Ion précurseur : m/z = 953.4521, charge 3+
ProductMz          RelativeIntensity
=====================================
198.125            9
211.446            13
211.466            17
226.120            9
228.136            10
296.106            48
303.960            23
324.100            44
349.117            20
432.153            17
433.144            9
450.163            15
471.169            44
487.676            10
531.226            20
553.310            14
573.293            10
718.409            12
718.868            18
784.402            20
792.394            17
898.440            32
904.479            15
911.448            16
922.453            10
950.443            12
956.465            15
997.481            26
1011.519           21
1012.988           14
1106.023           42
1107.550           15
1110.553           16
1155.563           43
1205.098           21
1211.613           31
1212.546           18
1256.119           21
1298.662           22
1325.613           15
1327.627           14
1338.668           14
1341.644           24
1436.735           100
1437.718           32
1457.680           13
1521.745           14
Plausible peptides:
1. NSM[Oxidation]TVVWDRPTVDGGSEINGYFLER (90%)
Modified residues: oxidation on M3; Chemical formula: C124H188N34O42S; Calculated mass: 2857.3341 Da; Precursor mass error: +0.1 ppm; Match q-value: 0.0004; Species: Mus musculus
Explained peaks:
784.402: y6
898.440: y7
1011.519: y8
1341.644: y12
1012.988: y18++
1106.023: y19++
1155.563: y20++
1205.098: y21++
349.117: b3
450.163: b4
432.153: b4-H2O
433.144: b4-NH3
531.226: b5-H2O
1212.546: b22-H2O++
Apparently also in the isolation window: C[Carbamidomethyl]YFPQTITQEYESIK, charge 2, m/z 953.95; its peaks: b2 324.100, b3 471.169, y8 997.481, y10 1211.613, y12 1436.735

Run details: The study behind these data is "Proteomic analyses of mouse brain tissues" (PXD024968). The biological material was derived from Mus musculus. The digesting enzyme was trypsin. The fragmentation method was HCD, and the measurements were made on Q Exactive HF.